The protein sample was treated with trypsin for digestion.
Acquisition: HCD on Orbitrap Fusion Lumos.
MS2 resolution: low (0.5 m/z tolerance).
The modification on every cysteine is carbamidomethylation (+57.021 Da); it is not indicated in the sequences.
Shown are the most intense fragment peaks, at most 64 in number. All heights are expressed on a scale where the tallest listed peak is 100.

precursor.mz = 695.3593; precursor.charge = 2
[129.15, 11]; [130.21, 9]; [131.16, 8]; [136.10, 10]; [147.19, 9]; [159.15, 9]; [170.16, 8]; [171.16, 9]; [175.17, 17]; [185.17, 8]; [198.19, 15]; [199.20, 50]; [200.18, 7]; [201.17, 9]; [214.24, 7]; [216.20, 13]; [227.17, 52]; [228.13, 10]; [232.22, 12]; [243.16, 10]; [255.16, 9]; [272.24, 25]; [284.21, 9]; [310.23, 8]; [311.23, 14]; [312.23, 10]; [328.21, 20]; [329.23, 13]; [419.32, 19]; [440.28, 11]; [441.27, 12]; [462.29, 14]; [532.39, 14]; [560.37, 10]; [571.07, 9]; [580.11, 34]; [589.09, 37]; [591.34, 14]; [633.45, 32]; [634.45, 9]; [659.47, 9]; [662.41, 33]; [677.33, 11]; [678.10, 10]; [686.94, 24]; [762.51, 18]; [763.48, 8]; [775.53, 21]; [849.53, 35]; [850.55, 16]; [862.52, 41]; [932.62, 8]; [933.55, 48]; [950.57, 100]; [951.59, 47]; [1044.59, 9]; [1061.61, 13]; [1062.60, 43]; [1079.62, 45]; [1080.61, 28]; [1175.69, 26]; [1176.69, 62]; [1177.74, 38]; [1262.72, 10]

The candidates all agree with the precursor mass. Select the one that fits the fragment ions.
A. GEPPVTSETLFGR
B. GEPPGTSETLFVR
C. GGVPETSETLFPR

Pick C, GGVPETSETLFPR. Compare the matched b and y ions: 3 for A, 2 for B and 14 for C.

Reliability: high, 99%
Peak annotations: y1 = 175.17; b3 = 214.24; y2-NH3 = 255.16; y2 = 272.24; b4 = 311.23; y3 = 419.32; b5 = 440.28; y4 = 532.39; y10²⁺ = 589.09; y5 = 633.45; y5+i = 634.45; y6 = 762.51; y6+i = 763.48; y7 = 849.53; y7+i = 850.55; y8-NH3 = 933.55; y8 = 950.57; y8+i = 951.59; y9-H2O = 1061.61; y9-NH3 = 1062.60; y9 = 1079.62; y9+i = 1080.61; y10 = 1176.69; y10+i = 1177.74